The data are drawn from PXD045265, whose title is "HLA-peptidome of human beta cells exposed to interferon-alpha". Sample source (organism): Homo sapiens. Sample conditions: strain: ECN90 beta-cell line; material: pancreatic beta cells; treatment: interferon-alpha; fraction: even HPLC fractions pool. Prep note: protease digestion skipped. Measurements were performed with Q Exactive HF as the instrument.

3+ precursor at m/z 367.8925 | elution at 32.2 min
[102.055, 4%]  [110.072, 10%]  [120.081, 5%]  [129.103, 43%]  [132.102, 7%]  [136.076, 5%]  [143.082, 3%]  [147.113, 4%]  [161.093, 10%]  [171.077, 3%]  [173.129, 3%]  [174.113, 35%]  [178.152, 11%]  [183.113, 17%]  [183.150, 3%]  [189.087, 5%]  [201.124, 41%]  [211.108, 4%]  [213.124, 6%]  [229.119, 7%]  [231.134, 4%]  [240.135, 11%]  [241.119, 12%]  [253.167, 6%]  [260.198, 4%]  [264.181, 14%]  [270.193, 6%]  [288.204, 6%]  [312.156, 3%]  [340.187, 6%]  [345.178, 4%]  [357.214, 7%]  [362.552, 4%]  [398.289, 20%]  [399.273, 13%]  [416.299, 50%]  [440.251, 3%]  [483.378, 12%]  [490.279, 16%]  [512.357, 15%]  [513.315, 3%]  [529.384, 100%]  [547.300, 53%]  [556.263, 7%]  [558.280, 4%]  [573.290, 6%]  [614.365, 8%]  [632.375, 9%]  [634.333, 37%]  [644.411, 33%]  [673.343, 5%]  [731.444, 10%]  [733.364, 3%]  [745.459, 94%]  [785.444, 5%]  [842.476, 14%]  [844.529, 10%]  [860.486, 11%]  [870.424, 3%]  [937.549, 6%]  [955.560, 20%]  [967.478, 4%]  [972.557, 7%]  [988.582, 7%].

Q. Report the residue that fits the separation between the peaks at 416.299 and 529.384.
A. The match is leucine or isoleucine (L/I): gap 113.085, residue mass 113.084.

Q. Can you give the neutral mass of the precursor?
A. Neutral mass: 1100.656 Da; formula: (m/z − 1.00728) × 3.

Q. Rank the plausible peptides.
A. KEVTDLRKI - 0.99

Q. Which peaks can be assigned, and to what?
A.
ion	m/z
imm. E	102.055
y1	132.102
internal VT-CO	173.129
internal VT-H2O	183.113
internal VT	201.124
internal EV-H2O	211.108
internal EV	229.119
b2-H2O	240.135
b2-NH3	241.119
y2	260.198
internal LR	270.193
b3-NH3	340.187
b3	357.214
y3-H2O	398.289
y3-NH3	399.273
y3	416.299
b4-H2O	440.251
y4-NH3	512.357
internal DLRK	513.315
y4	529.384
b5-NH3	556.263
b5	573.290
y5	644.411
y6	745.459
b7	842.476
y7	844.529
y8-H2O	955.560

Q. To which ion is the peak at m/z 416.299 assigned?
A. The ion observed at m/z 416.299 is y3. It represents the last 3 residues (RKI), charge 1+.